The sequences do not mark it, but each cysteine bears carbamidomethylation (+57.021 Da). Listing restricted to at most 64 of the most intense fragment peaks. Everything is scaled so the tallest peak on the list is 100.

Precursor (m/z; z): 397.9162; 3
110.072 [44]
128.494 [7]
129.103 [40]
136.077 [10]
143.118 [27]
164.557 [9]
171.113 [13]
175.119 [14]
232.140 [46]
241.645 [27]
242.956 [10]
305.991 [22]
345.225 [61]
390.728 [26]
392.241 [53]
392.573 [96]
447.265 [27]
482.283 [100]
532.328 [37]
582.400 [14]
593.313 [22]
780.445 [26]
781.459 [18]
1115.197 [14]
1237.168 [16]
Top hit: KGLLGLQHLGR 99%
Monoisotopic mass: 1190.7248 Da
Cleavages seen: 7 of 10
Stretches of unproven order: K1-L3, G5-L6
Identified fragments: 482.28 (y4), 345.23 (y3), 392.24 (parent-NH3+++), 232.14 (y2), 110.07 (Imm-H), 143.12 (internal GL-CO), 447.27 (y8++), 241.65 (y4++), 390.73 (y7++), 780.45 (y7), 593.31 (y5-NH3), 175.12 (y1), 582.40 (b6), 171.11 (internal GL)

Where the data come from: Source organism: Homo sapiens. For these spectra the fragmentation method was HCD.